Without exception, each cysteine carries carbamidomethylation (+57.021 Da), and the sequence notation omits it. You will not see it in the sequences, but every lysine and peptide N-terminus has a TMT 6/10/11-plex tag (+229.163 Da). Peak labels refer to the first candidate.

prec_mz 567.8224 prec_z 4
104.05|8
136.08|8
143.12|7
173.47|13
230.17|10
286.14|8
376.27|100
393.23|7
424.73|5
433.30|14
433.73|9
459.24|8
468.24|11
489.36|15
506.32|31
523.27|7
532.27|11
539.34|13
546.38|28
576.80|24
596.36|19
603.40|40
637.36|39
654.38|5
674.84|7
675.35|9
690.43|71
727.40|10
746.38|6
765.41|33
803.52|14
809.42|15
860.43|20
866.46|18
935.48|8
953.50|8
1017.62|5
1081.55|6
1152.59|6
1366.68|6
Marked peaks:
- immonium M, 104.05
- immonium Y, 136.08
- intact tag, 230.17
- int AVD, 286.14
- y1, 376.27
- b1, 393.23
- y2, 489.36
- b2, 506.32
- y3, 546.38
- y4, 603.40
- b3, 637.36
- y5, 690.43
- b4, 765.41
- y6, 803.52
- b5, 866.46
- b6-H2O, 935.48
- b6, 953.50
- y8, 1017.62
- b7, 1081.55
- b8, 1152.59
- b10, 1366.68
Proposed sequence: YLMQTSQAVDVISGGIK
How sure: firm, 99%
Theoretical neutral mass: 2267.2601 Da; Mass error: +0.2 ppm; Backbone bonds with an ion: 16 of 16; Protein match: Peptidase M20 dimerisation domain-containing protein (CTHT_0031810, G0S4V5); Organism: Chaetomium thermophilum; Observed mass: 2267.260 Da
Probably mixed in: QWMANIMYGK, 3+, precursor 567.31. Ions: y2 433.30, y3 596.36, b3 675.35, y4 727.40, b4 746.38, b5 860.43

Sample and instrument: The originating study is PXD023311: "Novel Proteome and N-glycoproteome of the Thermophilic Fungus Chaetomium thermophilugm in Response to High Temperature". The sample analysed here came from Thermochaetoides thermophila. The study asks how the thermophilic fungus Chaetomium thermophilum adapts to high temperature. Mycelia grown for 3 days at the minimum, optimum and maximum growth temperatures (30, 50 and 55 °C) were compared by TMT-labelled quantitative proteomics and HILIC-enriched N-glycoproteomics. Sample conditions: strain: CGMCC 3.17990; material: mycelium; medium: CCM medium; time: 3 days growth; temperature: 30, 50 and 55 °C mixed in one TMT set; fraction: 18. The proteins underwent trypsin digestion. Mass spectrometer: Q Exactive Plus. Fragmentation method: HCD.